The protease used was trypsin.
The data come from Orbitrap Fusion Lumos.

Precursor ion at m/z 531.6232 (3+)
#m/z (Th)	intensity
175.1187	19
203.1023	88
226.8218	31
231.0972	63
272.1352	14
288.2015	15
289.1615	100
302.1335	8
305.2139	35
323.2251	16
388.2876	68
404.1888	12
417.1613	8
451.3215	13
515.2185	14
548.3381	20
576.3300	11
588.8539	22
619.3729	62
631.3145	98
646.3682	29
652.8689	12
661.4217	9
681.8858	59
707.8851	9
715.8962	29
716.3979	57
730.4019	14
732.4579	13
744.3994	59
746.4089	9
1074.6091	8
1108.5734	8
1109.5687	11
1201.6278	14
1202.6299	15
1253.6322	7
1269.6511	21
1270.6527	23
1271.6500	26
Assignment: TEADK(tmtpro)LVQDNR, probability 99%
Modifications: a TMTpro tag on K5; Elemental formula: C60[13C]7H114N18[15N]2O24; Theoretical neutral mass: 1591.8490 Da; Organism: Bdellovibrio bacteriovorus; Stretches of unproven order: V7-Q8
Annotated peaks: y1 (175.12), a2 (203.10), b2 (231.10), y2-NH3 (272.14), y2 (289.16), b3 (302.13), whole tag (305.21), y3 (404.19), b4 (417.16), y4-NH3 (515.22), int DK(tmtpro) (548.34), y7^2 (588.85), int ADK(tmtpro) (619.37), y5 (631.31), y8^2 (646.37), int DK(tmtpro)L (661.42), y9^2 (681.89), int ADK(tmtpro)L (732.46), y6 (744.40), y10^2 (746.41)